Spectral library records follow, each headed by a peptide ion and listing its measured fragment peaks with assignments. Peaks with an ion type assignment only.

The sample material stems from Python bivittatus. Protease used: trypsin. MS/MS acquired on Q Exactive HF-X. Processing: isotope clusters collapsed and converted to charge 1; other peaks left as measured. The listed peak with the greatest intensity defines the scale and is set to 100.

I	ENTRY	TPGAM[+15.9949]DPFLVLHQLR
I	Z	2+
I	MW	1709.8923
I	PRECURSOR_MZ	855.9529
n mass I label
1 110.072 39 imm(H)
2 171.113 44 a2
3 175.119 32 y1
4 199.108 29 b2
5 226.118 16 int(PGA)
6 238.118 14 b3-H2O
7 256.129 35 b3
8 288.203 19 y2
9 299.171 21 a4
10 309.156 21 b4-H2O
11 327.166 39 b4
12 373.154 20 int(PGAM[+15.9949])
13 416.262 34 y3
14 456.191 14 b5-H2O
15 474.202 13 b5
16 488.181 55 int(PGAM[+15.9949]D)
17 525.231 45 b6-CH4SO
18 553.321 77 y4
19 571.219 13 b6-H2O
20 589.229 80 b6
21 666.405 100 y5
22 765.473 75 y6
23 878.557 19 y7
24 1025.626 25 y8
25 1105.654 14 y9-NH3
26 1122.678 51 y9
27 1384.738 15 y11
Assignment confidence: confident